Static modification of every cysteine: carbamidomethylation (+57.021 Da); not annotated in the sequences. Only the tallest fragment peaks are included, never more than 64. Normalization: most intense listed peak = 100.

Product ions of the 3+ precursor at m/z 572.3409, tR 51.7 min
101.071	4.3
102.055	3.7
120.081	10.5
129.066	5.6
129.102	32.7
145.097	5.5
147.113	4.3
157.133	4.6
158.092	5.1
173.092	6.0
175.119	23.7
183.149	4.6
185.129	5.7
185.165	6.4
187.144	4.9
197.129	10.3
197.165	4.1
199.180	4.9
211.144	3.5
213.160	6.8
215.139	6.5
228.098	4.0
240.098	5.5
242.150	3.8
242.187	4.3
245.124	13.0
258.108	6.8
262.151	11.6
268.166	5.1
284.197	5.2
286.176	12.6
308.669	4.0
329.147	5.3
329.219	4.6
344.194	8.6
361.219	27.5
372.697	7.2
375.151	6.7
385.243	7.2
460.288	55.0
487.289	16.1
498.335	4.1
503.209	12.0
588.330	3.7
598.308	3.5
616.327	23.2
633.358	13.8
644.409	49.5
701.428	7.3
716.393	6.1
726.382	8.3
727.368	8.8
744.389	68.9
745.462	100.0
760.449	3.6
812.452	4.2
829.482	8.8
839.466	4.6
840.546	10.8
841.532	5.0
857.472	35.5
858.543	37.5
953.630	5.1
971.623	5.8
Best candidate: KISSAEQILTALVVSR
How sure: 99%
Modified residues: none
Molecular formula: C75H135N21O24
Calculated mass: 1713.9989 Da
Mass error: +1.2 ppm
Explained intensity: 82%
Bond coverage: 12 of 15
Precursor neutral mass: 1714.001 Da
Explained peaks: [(101.07, "imm(Q)"), (102.06, "imm(E)"), (145.10, "internal-TA-CO"), (157.13, "internal-AL-CO"), (158.09, "y1-NH3+"), (173.09, "internal-TA"), (175.12, "y1+"), (185.13, "internal-AL"), (185.17, "internal-LV-CO"), (187.14, "internal-LT-CO"), (197.13, "internal-LT-H2O"), (213.16, "internal-LV"), (215.14, "internal-LT"), (240.10, "internal-EQ-H2O"), (242.15, "internal-QI"), (242.19, "b2+"), (245.12, "y2-NH3+"), (258.11, "internal-EQ"), (262.15, "y2+"), (268.17, "internal-LTA-H2O"), (284.20, "internal-ALV"), (286.18, "internal-LTA"), (308.67, "b6++"), (329.15, "internal-AEQ"), (329.22, "b3+"), (344.19, "y3-NH3+"), (361.22, "y3+"), (372.70, "b7++"), (375.15, "internal-SSAE"), (385.24, "internal-TALV"), (460.29, "y4+"), (487.29, "b5+"), (616.33, "b6+"), (644.41, "y6+"), (716.39, "a7+"), (726.38, "b7-H2O+"), (727.37, "b7-NH3+"), (744.39, "b7+"), (745.46, "y7+"), (829.48, "a8+"), (839.47, "b8-H2O+"), (857.47, "b8+"), (858.54, "y8+"), (971.62, "y9+")]

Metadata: Sample conditions: run type: standard. Precursors were fragmented using HCD. The peptides are synthetic standards.